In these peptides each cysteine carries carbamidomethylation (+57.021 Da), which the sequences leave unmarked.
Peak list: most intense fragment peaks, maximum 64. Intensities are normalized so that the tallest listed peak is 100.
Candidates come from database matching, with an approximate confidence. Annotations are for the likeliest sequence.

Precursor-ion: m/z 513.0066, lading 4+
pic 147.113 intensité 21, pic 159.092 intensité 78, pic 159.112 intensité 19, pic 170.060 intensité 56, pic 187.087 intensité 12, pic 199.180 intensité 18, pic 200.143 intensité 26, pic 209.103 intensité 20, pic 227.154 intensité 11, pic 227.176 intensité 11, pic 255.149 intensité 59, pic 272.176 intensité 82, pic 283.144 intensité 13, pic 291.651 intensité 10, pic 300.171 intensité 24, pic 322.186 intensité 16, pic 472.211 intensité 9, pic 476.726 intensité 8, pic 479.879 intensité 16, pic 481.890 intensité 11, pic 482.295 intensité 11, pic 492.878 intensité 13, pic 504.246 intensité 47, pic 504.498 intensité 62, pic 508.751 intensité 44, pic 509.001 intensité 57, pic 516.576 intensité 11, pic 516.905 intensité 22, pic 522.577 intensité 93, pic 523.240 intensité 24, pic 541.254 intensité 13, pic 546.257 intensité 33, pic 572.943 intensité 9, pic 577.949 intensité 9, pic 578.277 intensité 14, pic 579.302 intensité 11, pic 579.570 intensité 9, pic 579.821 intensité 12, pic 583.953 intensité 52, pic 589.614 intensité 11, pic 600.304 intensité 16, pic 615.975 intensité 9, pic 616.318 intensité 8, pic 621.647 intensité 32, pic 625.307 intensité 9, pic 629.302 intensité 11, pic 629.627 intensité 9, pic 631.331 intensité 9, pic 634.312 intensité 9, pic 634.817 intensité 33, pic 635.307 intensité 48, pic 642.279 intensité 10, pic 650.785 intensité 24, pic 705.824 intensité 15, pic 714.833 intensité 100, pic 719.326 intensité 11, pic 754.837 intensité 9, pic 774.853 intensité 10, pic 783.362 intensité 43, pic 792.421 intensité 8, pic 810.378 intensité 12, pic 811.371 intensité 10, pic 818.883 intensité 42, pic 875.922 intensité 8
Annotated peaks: 147.113 = y_1; 159.092 = immonium W; 199.180 = internal-LL-CO; 209.103 = internal-AH; 227.176 = internal-LL; 272.176 = a_2; 300.171 = b_2; 322.186 = internal-LAH; 508.751 = prec-NH3++++; 509.001 = prec-NH3++++ M+1; 522.577 = y_12+++; 546.257 = y_13+++; 583.953 = y_14+++; 600.304 = y_4; 621.647 = y_15+++; 634.817 = y_10++; 705.824 = y_11-H2O++; 714.833 = y_11++; 774.853 = y_12-NH3++; 783.362 = y_12++; 818.883 = y_13++
Putative peptide: WLLAHCGRPQTECRHK
Confidence: very high
Monoisotopic mass: 2047.9945 Da
Matched intensity: 53%
Protein match: DNA-dependent protein kinase catalytic subunit (PRKDC, P78527)
Location: 1171-1186
Taxon: Homo sapiens
Neutral mass: 2047.997 Da

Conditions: Sample from Homo sapiens. The protease here was trypsin. The data were collected using HCD fragmentation.